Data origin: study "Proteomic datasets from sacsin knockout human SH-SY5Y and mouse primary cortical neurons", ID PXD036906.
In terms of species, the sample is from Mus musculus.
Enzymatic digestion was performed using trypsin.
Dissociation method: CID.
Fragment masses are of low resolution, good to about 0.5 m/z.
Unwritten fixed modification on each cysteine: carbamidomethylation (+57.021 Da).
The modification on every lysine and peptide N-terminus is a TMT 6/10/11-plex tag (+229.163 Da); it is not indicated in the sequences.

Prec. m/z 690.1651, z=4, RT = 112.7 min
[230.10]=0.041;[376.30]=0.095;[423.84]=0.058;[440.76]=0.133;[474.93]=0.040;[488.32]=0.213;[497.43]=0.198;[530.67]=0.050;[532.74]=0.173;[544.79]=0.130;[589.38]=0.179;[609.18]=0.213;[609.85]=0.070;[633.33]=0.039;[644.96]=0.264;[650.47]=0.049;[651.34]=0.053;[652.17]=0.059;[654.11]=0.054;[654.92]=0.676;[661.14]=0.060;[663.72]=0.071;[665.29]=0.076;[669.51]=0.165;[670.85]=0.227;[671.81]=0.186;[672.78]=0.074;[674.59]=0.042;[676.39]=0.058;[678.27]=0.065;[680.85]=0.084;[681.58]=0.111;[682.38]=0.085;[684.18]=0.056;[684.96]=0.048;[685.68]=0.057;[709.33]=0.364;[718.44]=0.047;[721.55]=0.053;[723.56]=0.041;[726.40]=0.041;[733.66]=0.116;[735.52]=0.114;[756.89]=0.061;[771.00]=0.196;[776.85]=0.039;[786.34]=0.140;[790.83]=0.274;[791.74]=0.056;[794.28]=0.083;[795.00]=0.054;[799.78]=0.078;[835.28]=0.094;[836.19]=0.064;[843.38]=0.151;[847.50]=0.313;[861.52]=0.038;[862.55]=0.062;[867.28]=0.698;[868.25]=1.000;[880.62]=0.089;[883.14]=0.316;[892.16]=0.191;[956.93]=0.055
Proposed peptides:
  MKQELEAEYLAIFKK - 0.99
Modified residues: only the fixed ones | Chemical formula: C117[13C]16H217N23[15N]4O32S | Monoisotopic mass: 2756.6322 Da | Matched intensity: 38% | Cleavages seen: 12 of 14 | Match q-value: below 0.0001 | Measured neutral mass: 2756.631 Da | Residues whose order the peaks leave open: M1-K2, Q3-E4
Peak annotations: 709.33 (b8++), 883.14 (b11++), 847.50 (b10++), 790.83 (b9++), 644.96 (b7++), 670.85 (y7++), 488.32 (b4++), 497.43 (y4++), 771.00 (y9++), 892.16 (y11++), 440.76 (y3++), 544.79 (b5++), 733.66 (y2), 735.52 (y8++), 376.30 (y1), 880.62 (y3), 680.85 (y13+++), 862.55 (y3-H2O), 718.44 (b2)